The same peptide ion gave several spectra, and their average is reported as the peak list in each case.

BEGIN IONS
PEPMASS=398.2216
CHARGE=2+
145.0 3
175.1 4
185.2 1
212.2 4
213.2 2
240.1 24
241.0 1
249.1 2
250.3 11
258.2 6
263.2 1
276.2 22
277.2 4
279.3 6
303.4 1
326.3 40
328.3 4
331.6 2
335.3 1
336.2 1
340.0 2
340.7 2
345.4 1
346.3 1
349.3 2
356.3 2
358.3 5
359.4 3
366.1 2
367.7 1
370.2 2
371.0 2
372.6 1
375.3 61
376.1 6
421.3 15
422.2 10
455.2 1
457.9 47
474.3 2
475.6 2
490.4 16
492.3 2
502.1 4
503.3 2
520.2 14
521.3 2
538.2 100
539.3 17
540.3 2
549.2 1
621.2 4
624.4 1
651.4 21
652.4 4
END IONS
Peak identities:
145.0 → b(2)
175.1 → y(1)
240.1 → b(3)-H2O
276.2 → y(2)
326.3 → y(5)^2+
358.3 → y(3)-NH3
375.3 → y(3)
376.1 → y(3) isotope
421.3 → b(4)
520.2 → b(5)
538.2 → y(4)
539.3 → y(4) isotope
621.2 → b(6)
651.4 → y(5)
652.4 → y(5) isotope
Matches: {"GSLYVTR": "very high, 99%"}
Modifications: none
Chemical formula: C35H58N10O11
Calculated monoisotopic mass: 794.4287 Da
Intensity explained: 68%
Source protein: Quinone oxidoreductase 1 (qorA, P28304)
Organism: Escherichia coli
Order not fixed by the main ion series: G1-S2

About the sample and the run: In terms of species, the sample is from Escherichia coli. Fragmentation method: CID. MS2 resolution: low (0.5 m/z tolerance).